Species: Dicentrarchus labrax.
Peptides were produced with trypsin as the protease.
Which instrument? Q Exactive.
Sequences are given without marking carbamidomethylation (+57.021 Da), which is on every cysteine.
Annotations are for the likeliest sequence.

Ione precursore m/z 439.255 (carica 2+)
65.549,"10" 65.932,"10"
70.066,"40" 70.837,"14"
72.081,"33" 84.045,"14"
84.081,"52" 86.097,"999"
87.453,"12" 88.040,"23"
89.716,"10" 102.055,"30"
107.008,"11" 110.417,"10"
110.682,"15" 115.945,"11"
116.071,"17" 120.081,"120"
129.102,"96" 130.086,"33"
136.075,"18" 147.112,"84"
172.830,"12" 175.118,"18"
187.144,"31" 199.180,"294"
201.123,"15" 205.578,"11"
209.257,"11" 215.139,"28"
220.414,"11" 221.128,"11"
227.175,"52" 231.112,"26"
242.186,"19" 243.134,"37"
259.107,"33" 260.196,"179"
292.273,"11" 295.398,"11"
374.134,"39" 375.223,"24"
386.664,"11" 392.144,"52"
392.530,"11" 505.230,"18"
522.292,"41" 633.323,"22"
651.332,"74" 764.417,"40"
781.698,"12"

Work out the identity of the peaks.
147.11  y_1 +K
260.20  y_2 +L
375.22  y_3 +D
522.29  y_4 +F
651.33  y_5 +E
764.42  y_6 +L
227.18  b_2 +LL
129.10  y_1-H2O
130.09  y_1-NH3
242.19  y_2-H2O
633.32  y_5-H2O
199.18  a_2
215.14  LE-CO internal
243.13  LE internal
374.13  EFD-H2O internal
392.14  EFD internal
505.23  LEFD internal
84.05  imm(E-H2O)
84.08  imm(K-NH3)
86.10  imm(L/I)
88.04  imm(D)
102.06  imm(E)
120.08  imm(F)

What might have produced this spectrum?
LLEFDLK (0.99)

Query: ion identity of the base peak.
The peak at m/z 86.097 is the ion imm(L/I), which here means the immonium ion of leucine or isoleucine.